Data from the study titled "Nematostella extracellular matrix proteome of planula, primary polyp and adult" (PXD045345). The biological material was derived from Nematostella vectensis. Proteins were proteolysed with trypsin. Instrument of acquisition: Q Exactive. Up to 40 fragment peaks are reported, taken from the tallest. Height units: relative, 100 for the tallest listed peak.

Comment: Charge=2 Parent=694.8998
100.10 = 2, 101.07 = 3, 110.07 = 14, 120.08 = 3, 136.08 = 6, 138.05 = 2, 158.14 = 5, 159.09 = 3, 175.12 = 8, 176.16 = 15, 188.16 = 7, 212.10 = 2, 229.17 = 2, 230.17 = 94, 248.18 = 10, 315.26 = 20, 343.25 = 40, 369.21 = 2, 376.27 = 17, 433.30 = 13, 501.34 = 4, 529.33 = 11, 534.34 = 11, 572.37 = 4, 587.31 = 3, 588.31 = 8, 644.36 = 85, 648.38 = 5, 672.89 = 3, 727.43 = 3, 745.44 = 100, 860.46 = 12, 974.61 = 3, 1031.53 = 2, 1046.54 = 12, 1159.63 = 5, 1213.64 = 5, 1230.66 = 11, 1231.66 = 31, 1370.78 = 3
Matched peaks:
- 376.27: y1
- 433.30: y2
- 534.34: y3
- 648.38: y4
- 745.44: y5
- 860.46: y6
- 1046.54: y7
- 343.25: b1
- 529.33: b2
- 644.36: b3
- 727.43: y5-H2O
- 315.26: a1
- 501.34: a2
- 212.10: internal-PN
- 159.09: imm W
- 230.17: tag ion
Candidates:
#1 [TMT6plex]-LWDPNTGK[TMT6plex] (0.99)
Modifications: a TMT 6/10/11-plex tag on the N-terminus and a TMT 6/10/11-plex tag on K8
Chemical formula: C58[13C]8H103N13[15N]2O17
Calculated monoisotopic mass: 1387.7865 Da
Share of listed intensity explained: 74%
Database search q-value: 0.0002
From protein: Dynein assembly factor with WD repeat domains 1 (NEMVEDRAFT_v1g237381, A7SN68)
Species: Nematostella vectensis
Precursor neutral mass: 1387.785 Da
Residues whose order the peaks leave open: none